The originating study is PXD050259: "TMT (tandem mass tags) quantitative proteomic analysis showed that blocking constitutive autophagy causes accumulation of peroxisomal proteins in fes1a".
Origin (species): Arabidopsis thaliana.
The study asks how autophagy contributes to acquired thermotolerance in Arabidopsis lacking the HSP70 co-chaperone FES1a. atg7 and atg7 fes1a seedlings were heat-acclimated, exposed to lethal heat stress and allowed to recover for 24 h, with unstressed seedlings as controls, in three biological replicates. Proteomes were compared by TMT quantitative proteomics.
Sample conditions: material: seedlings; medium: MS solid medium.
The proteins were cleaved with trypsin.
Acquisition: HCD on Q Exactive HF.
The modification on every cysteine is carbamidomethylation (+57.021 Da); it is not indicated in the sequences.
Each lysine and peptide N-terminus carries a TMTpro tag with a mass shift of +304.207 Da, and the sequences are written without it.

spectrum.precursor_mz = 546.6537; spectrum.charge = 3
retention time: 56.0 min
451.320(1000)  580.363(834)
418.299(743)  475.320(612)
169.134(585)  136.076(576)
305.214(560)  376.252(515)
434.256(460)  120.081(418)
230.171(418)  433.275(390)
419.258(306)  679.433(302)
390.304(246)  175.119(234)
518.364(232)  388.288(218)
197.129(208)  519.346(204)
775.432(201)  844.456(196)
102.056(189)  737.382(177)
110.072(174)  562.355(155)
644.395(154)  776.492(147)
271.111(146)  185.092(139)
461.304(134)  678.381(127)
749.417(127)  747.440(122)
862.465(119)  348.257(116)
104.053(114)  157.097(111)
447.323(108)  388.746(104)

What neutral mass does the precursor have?
The m/z less the proton mass (1.00728), all multiplied by 3, is 1636.939 Da.

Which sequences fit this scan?
IEPMSPVEK
Match confidence: 0.99
Also possible: nothing close

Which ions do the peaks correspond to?
451.320 y1; 580.363 y2; 679.433 y3; 776.492 y4; 388.746 y4^2; 418.299 b1; 644.395 b3; 775.432 b4; 862.465 b5; 562.355 y2-H2O; 844.456 b5-H2O; 390.304 a1; 519.346 a2; 747.440 a4; 102.056 imm. E; 104.053 imm. M; 305.214 tag ion

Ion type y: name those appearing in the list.
y1, y2, y3 and y4.